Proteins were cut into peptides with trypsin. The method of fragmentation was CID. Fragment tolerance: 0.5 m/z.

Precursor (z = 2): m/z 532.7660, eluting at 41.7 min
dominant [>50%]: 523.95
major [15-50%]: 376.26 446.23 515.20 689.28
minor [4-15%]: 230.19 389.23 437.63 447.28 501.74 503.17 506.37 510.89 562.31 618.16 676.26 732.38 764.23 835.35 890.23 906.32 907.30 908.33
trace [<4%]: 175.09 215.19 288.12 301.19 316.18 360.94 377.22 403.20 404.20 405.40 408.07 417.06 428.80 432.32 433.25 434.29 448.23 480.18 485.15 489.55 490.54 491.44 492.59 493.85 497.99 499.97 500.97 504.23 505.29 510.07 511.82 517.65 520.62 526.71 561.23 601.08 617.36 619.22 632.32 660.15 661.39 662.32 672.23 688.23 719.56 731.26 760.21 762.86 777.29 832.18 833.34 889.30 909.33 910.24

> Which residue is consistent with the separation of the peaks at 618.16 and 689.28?
Difference 71.12, in line with alanine (A) (residue mass 71.04).

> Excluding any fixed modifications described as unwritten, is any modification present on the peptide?
Yes, as follows: acetylation on the N-terminus and a TMT 6/10/11-plex tag on K7.

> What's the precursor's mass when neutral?
First m/z − 1.00728, then × 2: 1063.517 Da.

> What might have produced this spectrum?
(ac)-MNTNDAK(tmt) [99%]

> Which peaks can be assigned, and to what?
b2 288.12 | y1 376.26 | y1 iso1 377.22 | y6(2+) 446.23 | y2 447.28 | y2 iso1 448.23 | b4-18 485.15 | b4 503.17 | b4 iso1 504.23 | parent-18(2+) 523.95 | y3 562.31 | b5 618.16 | b5 iso1 619.22 | b6 689.28